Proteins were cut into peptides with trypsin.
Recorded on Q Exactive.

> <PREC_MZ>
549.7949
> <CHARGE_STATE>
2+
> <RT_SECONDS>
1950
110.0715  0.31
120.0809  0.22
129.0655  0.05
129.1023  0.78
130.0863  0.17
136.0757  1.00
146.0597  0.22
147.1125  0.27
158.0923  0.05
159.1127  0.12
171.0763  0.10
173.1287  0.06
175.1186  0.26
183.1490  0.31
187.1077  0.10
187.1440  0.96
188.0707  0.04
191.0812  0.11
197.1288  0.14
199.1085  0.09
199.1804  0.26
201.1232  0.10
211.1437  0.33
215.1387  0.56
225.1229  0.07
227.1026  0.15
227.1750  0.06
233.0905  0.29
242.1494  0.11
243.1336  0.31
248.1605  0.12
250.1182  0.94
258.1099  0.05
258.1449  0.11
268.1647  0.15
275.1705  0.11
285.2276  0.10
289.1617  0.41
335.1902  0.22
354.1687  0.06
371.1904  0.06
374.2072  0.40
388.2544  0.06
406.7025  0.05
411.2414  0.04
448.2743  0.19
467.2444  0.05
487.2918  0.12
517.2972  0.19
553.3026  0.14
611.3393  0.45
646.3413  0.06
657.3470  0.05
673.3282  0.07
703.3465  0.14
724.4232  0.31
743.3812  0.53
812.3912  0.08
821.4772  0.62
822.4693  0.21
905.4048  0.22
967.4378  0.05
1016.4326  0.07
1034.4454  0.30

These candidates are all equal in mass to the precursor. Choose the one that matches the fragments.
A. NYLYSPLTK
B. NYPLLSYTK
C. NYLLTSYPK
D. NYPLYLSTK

Answer: D
Matched b and y fragment ions: 4 for A, 6 for B, 3 for C and 8 for D.

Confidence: high, 99%
Explained peaks: 129.1023 is y1-H2O, 130.0863 is y1-NH3, 136.0757 is immonium Y, 147.1125 is y1, 248.1605 is y2, 250.1182 is a2, 335.1902 is y3, 374.2072 is int. YPL, 411.2414 is y7++, 448.2743 is y4, 487.2918 is int. PLYL, 611.3393 is y5, 724.4232 is y6, 821.4772 is y7